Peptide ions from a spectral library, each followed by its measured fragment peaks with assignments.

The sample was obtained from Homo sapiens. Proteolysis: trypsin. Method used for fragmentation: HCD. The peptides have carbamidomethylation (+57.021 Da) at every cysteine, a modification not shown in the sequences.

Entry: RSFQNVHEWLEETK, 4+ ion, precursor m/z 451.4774
110.072	197	immonium H
120.081	287	immonium F
122.082	108	?
129.103	260	y1-H2O
130.066	216	?
130.087	167	y1-NH3
131.118	221	?
147.113	276	y1
159.092	142	immonium W
168.081	96	?
175.120	406	?
198.128	464	?
225.124	179	?
230.151	160	y2-H2O
237.135	92	VH internal
242.151	456	?
244.141	328	b2
248.161	713	y2
267.109	127	HE internal
286.152	185	?
347.648	121	?
350.141	96	?
359.194	612	y3-H2O
363.215	229	a3
377.204	217	y3
391.210	606	b3
407.655	140	?
408.237	999	?
435.226	199	b7²⁺
437.533	164	?
440.529	130	?
446.538	100	?
470.227	97	?
488.236	645	y4-H2O
491.229	263	b8-NH3²⁺
491.741	121	?
499.746	657	b8²⁺
500.693	176	?
506.247	886	y4
519.269	263	b4
526.220	129	?
528.257	206	?
535.224	237	?
536.260	305	y8²⁺
536.765	339	y8²⁺ isotope
548.231	202	?
557.237	812	?
570.788	141	?
578.788	192	?
584.271	183	b9-NH3²⁺
590.752	112	?
591.245	97	?
592.786	388	b9²⁺
612.262	167	?
612.757	256	?
619.332	143	y5
621.266	183	?
633.313	156	b5
634.308	136	y10-NH3²⁺
642.817	174	y10²⁺
649.330	165	b10²⁺
732.382	218	b6
805.413	139	y6
934.454	165	y7
Confidence: 0.99